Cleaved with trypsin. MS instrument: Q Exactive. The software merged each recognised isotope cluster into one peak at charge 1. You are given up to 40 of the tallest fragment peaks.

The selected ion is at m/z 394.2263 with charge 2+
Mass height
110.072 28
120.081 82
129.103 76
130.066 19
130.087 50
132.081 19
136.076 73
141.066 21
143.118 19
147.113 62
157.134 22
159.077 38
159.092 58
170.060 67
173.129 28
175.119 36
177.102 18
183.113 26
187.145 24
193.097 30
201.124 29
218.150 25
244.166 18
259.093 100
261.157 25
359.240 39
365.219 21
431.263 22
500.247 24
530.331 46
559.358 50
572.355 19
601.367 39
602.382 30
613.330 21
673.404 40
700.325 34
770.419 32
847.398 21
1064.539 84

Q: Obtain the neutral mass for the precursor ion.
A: First m/z − 1.00728, then × 2: 786.438 Da.

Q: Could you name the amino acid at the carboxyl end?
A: Lysine [K].

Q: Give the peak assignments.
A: 129.103 (y1-18); 130.087 (y1-17); 147.113 (y1); 159.092 (imm W); 261.157 (y2); 431.263 (y4); 530.331 (y5); 601.367 (y6)

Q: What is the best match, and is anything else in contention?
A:
1. WAVGINK	99%

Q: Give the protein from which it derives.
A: Dynein heavy chain, putative (Tb11.02.0760, Q386I6), residues 3340 to 3346.

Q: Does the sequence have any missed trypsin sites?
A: Missed cleavages: none.

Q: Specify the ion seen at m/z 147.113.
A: m/z 147.113 corresponds to y1, i.e. the last residue (K), charge 1+.

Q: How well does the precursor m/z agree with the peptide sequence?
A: Error -1.0 ppm vs. calculated m/z 394.2267.